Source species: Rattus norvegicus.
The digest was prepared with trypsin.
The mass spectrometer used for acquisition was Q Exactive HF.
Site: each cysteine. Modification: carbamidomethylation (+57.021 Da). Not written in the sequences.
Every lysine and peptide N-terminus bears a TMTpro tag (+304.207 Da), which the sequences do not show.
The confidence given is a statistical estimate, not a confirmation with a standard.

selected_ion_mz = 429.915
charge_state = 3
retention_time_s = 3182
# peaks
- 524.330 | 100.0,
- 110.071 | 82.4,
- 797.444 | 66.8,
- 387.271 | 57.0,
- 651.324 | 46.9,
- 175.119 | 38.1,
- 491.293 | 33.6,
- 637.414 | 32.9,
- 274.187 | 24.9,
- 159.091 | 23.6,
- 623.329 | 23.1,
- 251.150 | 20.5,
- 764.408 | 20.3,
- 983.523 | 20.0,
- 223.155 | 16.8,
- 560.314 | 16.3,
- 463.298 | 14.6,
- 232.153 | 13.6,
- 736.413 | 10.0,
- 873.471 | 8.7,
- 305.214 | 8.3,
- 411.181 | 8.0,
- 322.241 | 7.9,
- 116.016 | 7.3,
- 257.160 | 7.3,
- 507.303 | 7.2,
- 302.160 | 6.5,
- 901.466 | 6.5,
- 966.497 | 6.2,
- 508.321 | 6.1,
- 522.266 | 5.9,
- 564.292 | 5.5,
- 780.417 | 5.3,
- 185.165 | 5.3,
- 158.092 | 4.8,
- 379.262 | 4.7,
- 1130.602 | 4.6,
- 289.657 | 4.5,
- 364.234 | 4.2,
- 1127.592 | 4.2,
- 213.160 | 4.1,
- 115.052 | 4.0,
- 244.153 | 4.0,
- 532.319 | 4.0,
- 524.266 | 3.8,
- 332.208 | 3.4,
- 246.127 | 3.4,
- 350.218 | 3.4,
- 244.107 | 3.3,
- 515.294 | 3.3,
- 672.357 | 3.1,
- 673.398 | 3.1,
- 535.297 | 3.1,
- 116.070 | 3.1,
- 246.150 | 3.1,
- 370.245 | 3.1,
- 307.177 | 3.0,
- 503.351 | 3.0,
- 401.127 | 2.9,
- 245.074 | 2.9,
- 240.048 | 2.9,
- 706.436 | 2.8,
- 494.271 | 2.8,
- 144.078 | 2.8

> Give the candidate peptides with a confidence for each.
WCLHIVR (prob. 0.99)

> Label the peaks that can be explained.
y1: 175.12
y2: 274.19
y3: 387.27
y4: 524.33
y5: 637.41
y6: 797.44
b1: 491.29
b2: 651.32
b3: 764.41
b4: 901.47
y1-17: 158.09
y2-17: 257.16
y3-17: 370.25
y4-17: 507.30
y6-17: 780.42
a1: 463.30
a2: 623.33
a3: 736.41
a4: 873.47
IV-28 internal: 185.17
IV internal: 213.16
LH-28 internal: 223.16
LH internal: 251.15
HIV internal: 350.22
LHI internal: 364.23
CLH internal: 411.18
CLHI internal: 524.27
immonium H: 110.07
immonium W: 159.09
tag ion: 305.21

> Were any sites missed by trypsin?
None were missed.

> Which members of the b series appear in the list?
b1, b2, b3 and b4.